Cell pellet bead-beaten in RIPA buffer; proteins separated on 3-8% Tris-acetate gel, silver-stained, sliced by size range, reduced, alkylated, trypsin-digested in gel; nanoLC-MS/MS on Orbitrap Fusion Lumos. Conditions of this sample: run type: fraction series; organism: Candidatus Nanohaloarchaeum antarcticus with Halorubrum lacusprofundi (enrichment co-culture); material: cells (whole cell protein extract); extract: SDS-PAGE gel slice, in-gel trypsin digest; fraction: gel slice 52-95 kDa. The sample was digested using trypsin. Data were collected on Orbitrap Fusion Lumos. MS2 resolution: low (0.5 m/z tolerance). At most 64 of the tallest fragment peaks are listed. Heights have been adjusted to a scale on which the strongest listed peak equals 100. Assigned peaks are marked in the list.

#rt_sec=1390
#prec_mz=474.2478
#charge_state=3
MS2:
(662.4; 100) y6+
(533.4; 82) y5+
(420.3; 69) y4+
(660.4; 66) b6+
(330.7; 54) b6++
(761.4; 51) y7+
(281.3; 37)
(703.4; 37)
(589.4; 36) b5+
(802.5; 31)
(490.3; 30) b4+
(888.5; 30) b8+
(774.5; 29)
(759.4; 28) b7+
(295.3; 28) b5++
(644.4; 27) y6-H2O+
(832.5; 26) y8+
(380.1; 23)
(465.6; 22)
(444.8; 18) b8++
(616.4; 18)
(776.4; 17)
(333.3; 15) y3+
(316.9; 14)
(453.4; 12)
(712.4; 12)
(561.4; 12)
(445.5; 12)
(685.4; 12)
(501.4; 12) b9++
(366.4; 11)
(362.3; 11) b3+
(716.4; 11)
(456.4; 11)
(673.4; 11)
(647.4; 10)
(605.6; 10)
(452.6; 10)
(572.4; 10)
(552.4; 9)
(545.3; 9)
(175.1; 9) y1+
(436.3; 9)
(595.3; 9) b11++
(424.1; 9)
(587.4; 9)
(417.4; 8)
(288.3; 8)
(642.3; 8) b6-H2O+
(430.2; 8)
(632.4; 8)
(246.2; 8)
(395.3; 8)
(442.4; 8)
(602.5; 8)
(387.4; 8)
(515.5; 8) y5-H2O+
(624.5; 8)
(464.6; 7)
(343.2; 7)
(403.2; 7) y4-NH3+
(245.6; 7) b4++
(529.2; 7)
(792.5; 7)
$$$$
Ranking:
#1 SHHQVAVELSTGR, secure
Mods: none | Monoisotopic mass: 1419.7219 Da | Mass error: -0.2 ppm